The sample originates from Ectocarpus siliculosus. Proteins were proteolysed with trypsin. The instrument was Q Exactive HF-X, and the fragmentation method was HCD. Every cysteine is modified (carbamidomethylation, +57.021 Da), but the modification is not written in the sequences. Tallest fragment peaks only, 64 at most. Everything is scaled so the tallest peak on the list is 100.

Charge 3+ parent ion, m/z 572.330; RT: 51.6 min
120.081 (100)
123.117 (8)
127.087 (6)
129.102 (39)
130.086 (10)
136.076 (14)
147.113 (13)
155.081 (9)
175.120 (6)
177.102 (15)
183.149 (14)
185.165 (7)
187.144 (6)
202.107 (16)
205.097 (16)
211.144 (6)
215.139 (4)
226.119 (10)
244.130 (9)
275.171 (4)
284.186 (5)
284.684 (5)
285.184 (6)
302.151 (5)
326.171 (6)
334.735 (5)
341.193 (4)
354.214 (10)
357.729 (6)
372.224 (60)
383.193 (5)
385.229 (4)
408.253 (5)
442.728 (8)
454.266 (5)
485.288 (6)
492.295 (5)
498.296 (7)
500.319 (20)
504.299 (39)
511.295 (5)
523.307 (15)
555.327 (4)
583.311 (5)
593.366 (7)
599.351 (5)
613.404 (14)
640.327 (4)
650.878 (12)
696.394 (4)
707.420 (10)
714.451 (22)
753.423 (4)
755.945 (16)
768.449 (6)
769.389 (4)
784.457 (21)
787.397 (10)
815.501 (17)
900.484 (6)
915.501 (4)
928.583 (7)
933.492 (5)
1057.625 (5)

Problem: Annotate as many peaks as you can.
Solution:
120.081	F immonium
127.087	internal-GP-CO
129.102	y1-H2O
130.086	y1-NH3
147.113	y1
155.081	internal-GP
177.102	a2
183.149	internal-PL-CO
187.144	internal-LT-CO
205.097	b2
211.144	internal-PL
215.139	internal-LT
226.119	internal-PGA
244.130	internal-DK
275.171	y3
302.151	b3
326.171	internal-PLD
354.214	y4-H2O
357.729	y7++
372.224	y4
383.193	internal-GPLD
408.253	y8++
454.266	internal-PLDK
500.319	y5
504.299	y14+++
523.307	y15+++
583.311	internal-PLDKE
593.366	y11++
613.404	y6
650.878	y12++
696.394	internal-PLDKEL
707.420	y13++
714.451	y7
755.945	y14++
769.389	b7-H2O
784.457	y15++
787.397	b7
815.501	y8
900.484	b8
928.583	y9
1057.625	y10

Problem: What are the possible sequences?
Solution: {"FGPLDKELTTIKPGAK": "99%"}